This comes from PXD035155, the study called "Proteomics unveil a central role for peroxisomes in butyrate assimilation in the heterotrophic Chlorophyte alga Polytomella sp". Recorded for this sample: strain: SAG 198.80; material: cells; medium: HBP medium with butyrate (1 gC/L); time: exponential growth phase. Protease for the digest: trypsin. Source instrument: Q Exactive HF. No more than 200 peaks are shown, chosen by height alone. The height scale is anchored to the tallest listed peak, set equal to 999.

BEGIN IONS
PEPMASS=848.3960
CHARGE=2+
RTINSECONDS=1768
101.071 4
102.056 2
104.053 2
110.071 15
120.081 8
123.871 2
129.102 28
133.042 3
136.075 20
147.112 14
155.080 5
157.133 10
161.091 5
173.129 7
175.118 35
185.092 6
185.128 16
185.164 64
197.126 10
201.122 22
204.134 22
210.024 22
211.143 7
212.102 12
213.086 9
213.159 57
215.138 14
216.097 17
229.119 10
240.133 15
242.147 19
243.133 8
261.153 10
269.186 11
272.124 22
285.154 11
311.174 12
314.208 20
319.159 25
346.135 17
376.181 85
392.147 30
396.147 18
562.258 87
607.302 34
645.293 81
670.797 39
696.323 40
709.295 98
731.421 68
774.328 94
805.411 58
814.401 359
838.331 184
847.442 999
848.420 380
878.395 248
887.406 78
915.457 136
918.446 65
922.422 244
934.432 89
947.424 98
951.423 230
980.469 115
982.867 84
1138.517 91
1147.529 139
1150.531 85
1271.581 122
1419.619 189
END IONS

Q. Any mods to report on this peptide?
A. Yes, it bears oxidation on M10.

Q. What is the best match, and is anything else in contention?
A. VLTSTNELEM[Oxidation]WGDGK
Conf.: 99%
Close rivals: none close

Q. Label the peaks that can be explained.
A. Imm-E at 102.06; Imm-M at 104.05; y1-H2O at 129.10; y1 at 147.11; a2 at 185.16; y2 at 204.13; b2 at 213.16; b3 at 314.21; y3 at 319.16; y4 at 376.18; y5 at 562.26; y6-CH4SO at 645.29; y6 at 709.30; y7 at 838.33; y8 at 951.42

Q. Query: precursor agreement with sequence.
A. The computed m/z is 848.3984; the error is therefore -2.8 ppm.

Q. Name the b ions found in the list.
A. b2 and b3.

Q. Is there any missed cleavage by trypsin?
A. No site was missed.